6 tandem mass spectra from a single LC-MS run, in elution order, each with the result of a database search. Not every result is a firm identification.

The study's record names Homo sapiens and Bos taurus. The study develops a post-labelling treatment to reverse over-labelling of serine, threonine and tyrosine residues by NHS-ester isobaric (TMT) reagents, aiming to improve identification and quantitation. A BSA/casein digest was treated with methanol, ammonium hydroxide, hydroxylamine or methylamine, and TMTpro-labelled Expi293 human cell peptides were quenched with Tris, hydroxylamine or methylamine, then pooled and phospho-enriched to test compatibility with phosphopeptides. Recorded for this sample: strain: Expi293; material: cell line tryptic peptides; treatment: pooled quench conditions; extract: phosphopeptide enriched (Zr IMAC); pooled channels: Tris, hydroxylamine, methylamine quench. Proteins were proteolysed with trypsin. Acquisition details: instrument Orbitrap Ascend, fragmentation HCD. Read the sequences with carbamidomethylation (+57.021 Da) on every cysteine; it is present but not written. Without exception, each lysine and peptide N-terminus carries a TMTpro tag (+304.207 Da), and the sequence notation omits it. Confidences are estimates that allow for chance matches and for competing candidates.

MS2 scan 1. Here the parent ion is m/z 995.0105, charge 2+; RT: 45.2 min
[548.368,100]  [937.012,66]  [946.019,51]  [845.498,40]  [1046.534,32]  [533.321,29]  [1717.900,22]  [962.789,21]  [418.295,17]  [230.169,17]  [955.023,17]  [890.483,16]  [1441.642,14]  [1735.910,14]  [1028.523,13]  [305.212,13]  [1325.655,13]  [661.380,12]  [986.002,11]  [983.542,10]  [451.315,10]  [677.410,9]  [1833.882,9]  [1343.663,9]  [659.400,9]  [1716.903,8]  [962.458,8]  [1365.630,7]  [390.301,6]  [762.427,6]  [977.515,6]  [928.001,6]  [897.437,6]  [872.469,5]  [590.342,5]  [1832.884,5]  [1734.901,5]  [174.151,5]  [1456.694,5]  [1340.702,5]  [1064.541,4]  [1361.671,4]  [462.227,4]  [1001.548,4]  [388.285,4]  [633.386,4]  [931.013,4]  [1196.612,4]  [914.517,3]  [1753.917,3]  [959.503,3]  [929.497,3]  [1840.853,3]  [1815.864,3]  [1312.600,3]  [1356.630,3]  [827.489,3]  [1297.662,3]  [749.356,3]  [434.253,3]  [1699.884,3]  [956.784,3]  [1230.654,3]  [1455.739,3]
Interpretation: IDGATQSS[+79.9663]PAEPK (0.99)
Formula: C70[13C]14H140N17[15N]4O31P
Explained intensity: 58%
Protein: Leucine-rich repeat flightless-interacting protein 1 (LRRFIP1, Q32MZ4)
Species: Homo sapiens
Measured neutral mass: 1988.006 Da
Annotated peaks: 305.212 [cleaved tag], 390.301 [a1], 418.295 [b1], 451.315 [y1], 533.321 [b2], 548.368 [y2], 590.342 [b3], 633.386 [a4], 659.400 [y3-H2O], 661.380 [b4], 677.410 [y3], 762.427 [b5], 827.489 [y5-H2O], 845.498 [y5], 872.469 [b6-H2O], 890.483 [b6], 914.517 [y6-H3PO4], 946.019 [p-H3PO4²⁺], 959.503 [b7-H2O], 977.515 [b7], 986.002 [p-H2O²⁺], 1001.548 [y7-H3PO4], 1046.534 [b8-H3PO4], 1230.654 [y9-H3PO4], 1312.600 [b10], 1343.663 [b11-H3PO4], 1441.642 [b11], 1456.694 [y11]

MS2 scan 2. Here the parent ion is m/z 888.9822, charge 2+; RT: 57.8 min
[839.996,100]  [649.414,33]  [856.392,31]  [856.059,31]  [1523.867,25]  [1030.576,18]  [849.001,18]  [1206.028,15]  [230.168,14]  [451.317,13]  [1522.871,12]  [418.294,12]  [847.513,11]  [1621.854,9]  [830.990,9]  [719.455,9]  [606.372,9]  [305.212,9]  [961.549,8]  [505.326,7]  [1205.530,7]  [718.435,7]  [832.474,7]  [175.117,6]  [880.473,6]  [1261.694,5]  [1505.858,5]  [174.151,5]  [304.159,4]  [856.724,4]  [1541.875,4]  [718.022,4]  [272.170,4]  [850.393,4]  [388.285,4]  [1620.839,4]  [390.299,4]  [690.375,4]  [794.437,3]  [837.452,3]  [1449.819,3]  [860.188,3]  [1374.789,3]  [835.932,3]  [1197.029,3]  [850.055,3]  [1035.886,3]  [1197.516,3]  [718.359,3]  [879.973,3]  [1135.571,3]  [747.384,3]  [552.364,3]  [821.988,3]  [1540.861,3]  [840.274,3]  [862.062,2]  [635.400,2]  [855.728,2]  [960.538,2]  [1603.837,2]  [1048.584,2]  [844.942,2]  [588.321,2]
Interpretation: LSTIQNS[+79.9663]PTK (0.99)
Formula: C62[13C]14H132N15[15N]4O26P
Explained intensity: 48%
Protein: Protein SLX4IP (SLX4IP, Q5VYV7)
Species: Homo sapiens
Measured neutral mass: 1775.950 Da
Annotated peaks: 305.212 [cleaved tag], 390.299 [a1], 418.294 [b1], 451.317 [y1], 505.326 [b2], 552.364 [y2], 606.372 [b3], 649.414 [y3], 718.435 [y4-H3PO4], 719.455 [b4], 832.474 [y5-H3PO4], 839.996 [p-H3PO4²⁺], 847.513 [b5], 879.973 [p-H2O²⁺], 880.473 [p-NH3²⁺], 960.538 [y6-H3PO4], 961.549 [b6], 1030.576 [b7-H3PO4], 1261.694 [y9-H3PO4]

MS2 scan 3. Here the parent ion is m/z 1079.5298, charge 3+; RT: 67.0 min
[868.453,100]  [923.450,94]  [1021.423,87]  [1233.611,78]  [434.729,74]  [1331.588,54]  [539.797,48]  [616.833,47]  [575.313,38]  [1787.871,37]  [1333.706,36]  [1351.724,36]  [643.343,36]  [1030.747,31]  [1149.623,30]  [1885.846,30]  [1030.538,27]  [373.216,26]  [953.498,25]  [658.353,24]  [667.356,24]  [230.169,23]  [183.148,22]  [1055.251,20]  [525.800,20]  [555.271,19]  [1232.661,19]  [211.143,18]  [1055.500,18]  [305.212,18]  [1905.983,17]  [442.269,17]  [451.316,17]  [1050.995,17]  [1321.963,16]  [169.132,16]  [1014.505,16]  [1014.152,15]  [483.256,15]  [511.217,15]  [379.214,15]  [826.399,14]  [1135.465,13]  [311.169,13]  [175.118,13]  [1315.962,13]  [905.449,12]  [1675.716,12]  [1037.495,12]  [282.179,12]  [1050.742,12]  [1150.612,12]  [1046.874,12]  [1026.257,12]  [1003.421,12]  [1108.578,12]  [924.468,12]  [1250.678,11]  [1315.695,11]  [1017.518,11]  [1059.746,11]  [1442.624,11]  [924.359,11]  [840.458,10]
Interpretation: HGGSPQPLATTPLSQEPVNPPSEAS[+79.9663]PTR (0.85) / HGGSPQPLATTPLSQEPVNPPS[+79.9663]EASPTR (0.10)
Formula: C130[13C]7H220N37[15N]2O49P
Explained intensity: 76%
Protein: Serine/arginine repetitive matrix protein 2 (SRRM2, Q9UQ35)
Species: Homo sapiens
Measured neutral mass: 3235.568 Da
Annotated peaks (first sequence): 175.118 [y1], 183.148 [int(PL-CO)], 211.143 [int(PL)], 282.179 [int(PLA)], 305.212 [cleaved tag], 311.169 [int(PVN)], 373.216 [y3], 434.729 [b6²⁺], 442.269 [b1], 483.256 [b7²⁺], 511.217 [y9²⁺], 539.797 [b8²⁺], 555.271 [int(PLSQE)], 575.313 [b9²⁺], 616.833 [b10-H2O²⁺], 643.343 [b4], 667.356 [b11-H2O²⁺], 826.399 [y8-H3PO4], 840.458 [a6], 868.453 [b6], 923.450 [y9-H3PO4], 953.498 [b16²⁺], 1003.421 [y9-H2O], 1021.423 [y9], 1037.495 [y10-H3PO4], 1046.874 [p-H3PO4³⁺], 1108.578 [b19²⁺], 1135.465 [y10], 1149.623 [b9], 1232.661 [b10-H2O], 1233.611 [y12-H3PO4], 1250.678 [b10], 1331.588 [y12], 1333.706 [b11-H2O], 1351.724 [b11], 1442.624 [y13-H2O], 1675.716 [y15], 1787.871 [y17-H3PO4], 1885.846 [y17], 1905.983 [b16]

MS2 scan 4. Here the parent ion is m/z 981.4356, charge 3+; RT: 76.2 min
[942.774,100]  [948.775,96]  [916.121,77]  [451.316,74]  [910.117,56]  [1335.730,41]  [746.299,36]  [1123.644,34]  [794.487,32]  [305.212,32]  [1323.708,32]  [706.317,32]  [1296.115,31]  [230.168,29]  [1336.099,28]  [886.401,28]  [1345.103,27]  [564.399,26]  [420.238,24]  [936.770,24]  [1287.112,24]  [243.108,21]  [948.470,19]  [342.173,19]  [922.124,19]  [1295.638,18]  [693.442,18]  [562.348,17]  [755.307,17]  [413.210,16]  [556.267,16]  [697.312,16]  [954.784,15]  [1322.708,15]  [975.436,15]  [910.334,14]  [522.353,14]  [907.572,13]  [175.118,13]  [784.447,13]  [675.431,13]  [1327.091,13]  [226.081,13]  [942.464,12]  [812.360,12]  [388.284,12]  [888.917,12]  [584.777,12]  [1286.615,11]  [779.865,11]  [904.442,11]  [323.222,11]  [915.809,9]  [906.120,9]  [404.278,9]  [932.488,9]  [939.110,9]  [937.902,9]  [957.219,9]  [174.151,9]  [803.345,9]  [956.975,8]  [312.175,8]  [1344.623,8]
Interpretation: DTYSDRS[+79.9663]GSSS[+79.9663]PDSEITELK (0.75) / DTYSDRS[+79.9663]GSS[+79.9663]SPDSEITELK (0.10) / DTYSDRS[+79.9663]GS[+79.9663]SSPDSEITELK (0.05)
Measured neutral mass: 2941.285 Da
Annotated peaks (first sequence): 305.212 [cleaved tag], 420.238 [b1], 451.316 [y1], 556.267 [b7-H3PO4²⁺], 564.399 [y2], 584.777 [b8-H3PO4²⁺], 675.431 [y3-H2O], 693.442 [y3], 755.307 [b11-H3PO4²⁺], 794.487 [y4], 886.401 [b5], 907.572 [y5], 910.334 [b13²⁺], 948.775 [p-H3PO4³⁺], 975.436 [p-H2O³⁺], 1123.644 [y7], 1335.730 [y9]

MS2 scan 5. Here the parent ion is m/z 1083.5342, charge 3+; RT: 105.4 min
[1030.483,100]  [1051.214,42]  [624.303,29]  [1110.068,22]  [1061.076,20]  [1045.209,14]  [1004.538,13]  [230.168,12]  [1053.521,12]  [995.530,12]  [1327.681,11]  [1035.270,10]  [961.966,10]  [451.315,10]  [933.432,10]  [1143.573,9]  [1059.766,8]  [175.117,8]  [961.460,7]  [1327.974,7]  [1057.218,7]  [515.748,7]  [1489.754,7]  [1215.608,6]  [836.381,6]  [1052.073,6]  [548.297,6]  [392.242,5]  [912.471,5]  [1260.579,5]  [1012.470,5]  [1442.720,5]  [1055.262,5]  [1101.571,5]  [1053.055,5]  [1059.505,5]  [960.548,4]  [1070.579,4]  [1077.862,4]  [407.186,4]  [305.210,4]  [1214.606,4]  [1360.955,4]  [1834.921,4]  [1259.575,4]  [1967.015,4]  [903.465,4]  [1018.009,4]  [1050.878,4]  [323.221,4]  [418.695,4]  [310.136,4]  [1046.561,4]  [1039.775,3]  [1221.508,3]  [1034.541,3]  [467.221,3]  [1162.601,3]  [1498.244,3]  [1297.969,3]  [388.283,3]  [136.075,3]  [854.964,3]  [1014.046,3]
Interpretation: SSS[+79.9663]TGNLLDKDDLAIPPPDYGAASR (0.50) / SS[+79.9663]STGNLLDKDDLAIPPPDYGAASR (0.35) / SSST[+79.9663]GNLLDKDDLAIPPPDYGAASR (0.10)
Protein: BAR/IMD domain-containing adapter protein 2 (BAIAP2, Q9UQB8)
Species: Homo sapiens
Measured neutral mass: 3247.581 Da
Annotated peaks (first sequence): 136.075 [Imm-Y], 175.117 [y1], 305.210 [cleaved tag], 310.136 [int(PPD)], 392.242 [b1], 407.186 [int(PPPD)], 418.695 [y8²⁺], 467.221 [y9²⁺], 515.748 [y10²⁺], 548.297 [b3-H3PO4], 624.303 [y6], 836.381 [y8], 854.964 [b11-H3PO4²⁺], 912.471 [b12-H3PO4²⁺], 933.432 [y9], 961.460 [b12²⁺], 961.966 [b12²⁺ isotope], 995.530 [y16²⁺], 1004.538 [b14-H3PO4²⁺], 1012.470 [y10-H2O], 1018.009 [b13²⁺], 1030.483 [y10], 1046.561 [b8-H3PO4], 1050.878 [p-H3PO4³⁺], 1053.521 [b14²⁺], 1061.076 [b15-H3PO4²⁺], 1077.862 [p-NH3³⁺], 1101.571 [b15-NH3²⁺], 1110.068 [b15²⁺], 1143.573 [y11], 1214.606 [y12], 1215.608 [y12 isotope], 1259.575 [b9], 1260.579 [b9 isotope], 1327.681 [y13], 1442.720 [y14]

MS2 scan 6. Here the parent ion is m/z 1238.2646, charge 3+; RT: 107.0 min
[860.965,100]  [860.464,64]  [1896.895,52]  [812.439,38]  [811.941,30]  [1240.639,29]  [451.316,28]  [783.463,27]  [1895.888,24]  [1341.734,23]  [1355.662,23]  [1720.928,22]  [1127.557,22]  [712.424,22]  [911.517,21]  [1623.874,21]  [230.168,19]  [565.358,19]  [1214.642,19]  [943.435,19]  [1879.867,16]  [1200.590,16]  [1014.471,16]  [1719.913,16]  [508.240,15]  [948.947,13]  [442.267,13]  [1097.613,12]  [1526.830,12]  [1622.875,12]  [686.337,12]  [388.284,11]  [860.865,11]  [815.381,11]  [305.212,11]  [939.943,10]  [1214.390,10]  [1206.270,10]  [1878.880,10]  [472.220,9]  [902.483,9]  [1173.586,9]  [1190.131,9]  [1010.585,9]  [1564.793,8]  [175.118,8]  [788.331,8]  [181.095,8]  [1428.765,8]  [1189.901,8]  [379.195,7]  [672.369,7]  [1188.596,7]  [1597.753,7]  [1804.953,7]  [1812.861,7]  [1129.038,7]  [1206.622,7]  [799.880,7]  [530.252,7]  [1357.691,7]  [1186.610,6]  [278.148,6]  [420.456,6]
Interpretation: HEDEQALLDQNSQT[+79.9663]PPPSPFSVQAFNK (0.70) / HEDEQALLDQNS[+79.9663]QTPPPSPFSVQAFNK (0.25)
Protein: E3 ubiquitin-protein ligase MYCBP2 (MYCBP2, O75592)
Species: Homo sapiens
Measured neutral mass: 3711.772 Da
Annotated peaks (first sequence): 305.212 [cleaved tag], 379.195 [int(PPPS)], 442.267 [b1], 451.316 [y1], 472.220 [b5²⁺], 565.358 [y2], 686.337 [b3], 712.424 [y3], 783.463 [y4], 811.941 [y12²⁺], 812.439 [y12²⁺ isotope], 815.381 [b4], 860.464 [y13²⁺], 860.965 [y13²⁺ isotope], 911.517 [y5], 943.435 [b5], 1010.585 [y6], 1014.471 [b6], 1097.613 [y7], 1127.557 [b7], 1240.639 [b8], 1341.734 [y9], 1355.662 [b9], 1428.765 [y10], 1597.753 [b11], 1622.875 [y12], 1623.874 [y12 isotope], 1719.913 [y13], 1720.928 [y13 isotope], 1812.861 [b13], 1895.888 [b14-H3PO4], 1896.895 [b14-H3PO4 isotope]